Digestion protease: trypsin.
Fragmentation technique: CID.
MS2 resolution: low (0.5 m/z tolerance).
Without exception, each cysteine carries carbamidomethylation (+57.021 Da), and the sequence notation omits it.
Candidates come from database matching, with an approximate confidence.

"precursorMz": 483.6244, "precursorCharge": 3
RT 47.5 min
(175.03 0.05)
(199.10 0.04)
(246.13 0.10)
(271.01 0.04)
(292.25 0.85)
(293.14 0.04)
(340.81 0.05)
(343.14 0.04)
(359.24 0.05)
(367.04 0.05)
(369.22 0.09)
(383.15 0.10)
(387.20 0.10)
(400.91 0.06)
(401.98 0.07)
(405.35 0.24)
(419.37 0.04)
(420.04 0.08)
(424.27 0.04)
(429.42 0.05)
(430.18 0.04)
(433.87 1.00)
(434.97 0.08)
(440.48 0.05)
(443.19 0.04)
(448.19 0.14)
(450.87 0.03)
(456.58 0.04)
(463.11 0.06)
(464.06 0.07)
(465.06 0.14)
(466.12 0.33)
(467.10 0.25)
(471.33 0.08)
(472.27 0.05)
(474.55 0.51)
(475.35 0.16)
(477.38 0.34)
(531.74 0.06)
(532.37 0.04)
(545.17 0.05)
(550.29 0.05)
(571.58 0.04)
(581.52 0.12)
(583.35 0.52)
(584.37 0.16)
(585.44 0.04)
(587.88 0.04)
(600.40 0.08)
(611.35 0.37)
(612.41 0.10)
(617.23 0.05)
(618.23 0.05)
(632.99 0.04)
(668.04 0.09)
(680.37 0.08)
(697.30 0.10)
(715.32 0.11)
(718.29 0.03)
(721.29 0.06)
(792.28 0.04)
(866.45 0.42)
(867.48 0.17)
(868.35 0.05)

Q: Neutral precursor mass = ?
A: Take the m/z, subtract 1.00728, multiply what remains by 3, and you get 1447.851 Da.

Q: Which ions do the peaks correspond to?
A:
m/z 433.87: b8++
m/z 292.25: y5++
m/z 583.35: y5
m/z 866.45: b8
m/z 867.48: b8 13C
m/z 584.37: y5 13C
m/z 581.52: b11++
m/z 387.20: y3
m/z 369.22: b7++ or y3-H2O
m/z 680.37: b6
m/z 531.74: b10++
m/z 340.81: b6++
m/z 175.03: y1
m/z 550.29: b5-NH3
m/z 632.99: y11++

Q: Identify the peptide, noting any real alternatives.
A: ALRPELGEPVVLR
Posterior probability: 99%

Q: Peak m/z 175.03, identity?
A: m/z 175.03 = y1; the last residue (R), charge 1+.